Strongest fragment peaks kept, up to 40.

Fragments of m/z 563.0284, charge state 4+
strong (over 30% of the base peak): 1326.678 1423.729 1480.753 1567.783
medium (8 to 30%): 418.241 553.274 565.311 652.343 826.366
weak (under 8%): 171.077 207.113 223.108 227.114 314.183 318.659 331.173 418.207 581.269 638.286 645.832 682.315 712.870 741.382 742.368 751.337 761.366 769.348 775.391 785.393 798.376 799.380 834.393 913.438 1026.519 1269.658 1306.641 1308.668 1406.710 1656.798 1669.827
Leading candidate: SSRSYTSGPGSRISSSSFSRVG (prob. 99%)
Modified residues: none
Elemental formula: C92H149N31O35
Monoisotopic mass: 2248.0832 Da
Intensity explained: 91%
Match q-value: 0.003
Source protein: Keratin, type II cytoskeletal 8 (KRT8, P05787)
Residues: 21-42
Taxon: Homo sapiens
Residues the ladder does not order: S1-R3, S11-R12, S19-G22
Peak identities: y3-NH3 = 314.183, b3 = 331.173, b4 = 418.207, y4 = 418.241, a5 = 553.274, y5 = 565.311, b5 = 581.269, y6 = 652.343, b6 = 682.315, b7-H2O = 751.337, b7 = 769.348, y16-H2O++ = 775.391, a8 = 798.376, b16++ = 799.380, b8 = 826.366, b17-NH3++ = 834.393, y9 = 913.438, y10 = 1026.519, y12 = 1269.658, y13-H2O = 1308.668, y13 = 1326.678, y14-NH3 = 1406.710, y14 = 1423.729, y15 = 1480.753, y16 = 1567.783

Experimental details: The specimen is from Homo sapiens. The peptides went into the measurement without being digested by a protease. Source instrument: Q Exactive HF.